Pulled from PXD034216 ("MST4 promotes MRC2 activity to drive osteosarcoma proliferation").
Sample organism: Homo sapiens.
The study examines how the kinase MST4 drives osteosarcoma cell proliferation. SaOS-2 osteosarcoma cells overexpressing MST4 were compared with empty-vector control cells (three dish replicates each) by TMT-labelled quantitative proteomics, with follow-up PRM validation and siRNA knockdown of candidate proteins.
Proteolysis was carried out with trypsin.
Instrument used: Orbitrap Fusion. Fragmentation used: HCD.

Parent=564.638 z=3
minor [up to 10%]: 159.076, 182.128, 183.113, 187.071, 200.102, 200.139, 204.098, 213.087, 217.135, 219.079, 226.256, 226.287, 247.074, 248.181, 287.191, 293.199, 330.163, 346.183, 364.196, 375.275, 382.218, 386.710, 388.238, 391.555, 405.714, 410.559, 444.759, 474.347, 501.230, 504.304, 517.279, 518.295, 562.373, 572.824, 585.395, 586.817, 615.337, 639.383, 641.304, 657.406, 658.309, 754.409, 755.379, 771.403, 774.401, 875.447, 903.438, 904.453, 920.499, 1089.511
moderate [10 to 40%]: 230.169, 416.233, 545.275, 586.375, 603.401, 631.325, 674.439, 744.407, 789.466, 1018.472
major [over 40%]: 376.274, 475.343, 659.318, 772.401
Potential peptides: {"(tmt)-GEENLMDAQVK(tmt)": "secure, 99%"}
Mods: a TMT 6/10/11-plex tag on the N-terminus and a TMT 6/10/11-plex tag on K11 | Formula: C66[13C]8H124N16[15N]2O24S | Theoretical neutral mass: 1690.8966 Da | Protein: T-complex protein 1 subunit theta (CCT8, P50990) | Position in protein: 271-281 | Taxon: Homo sapiens | Measured neutral mass: 1690.892 Da
Fragment assignments:
376.274	y1
475.343	y2
603.401	y3
674.439	y4
789.466	y5
920.499	y6
287.191	b1
416.233	b2
545.275	b3
659.318	b4
772.401	b5
903.438	b6
1018.472	b7
1089.511	b8
585.395	y3-H2O
586.375	y3-NH3
657.406	y4-NH3
641.304	b4-H2O
755.379	b5-NH3
388.238	a2
517.279	a3
631.325	a4
744.407	a5
875.447	a6
159.076	internal DA-CO
187.071	internal DA
200.102	internal AQ
219.079	internal MD-CO
247.074	internal MD
230.169	cleaved tag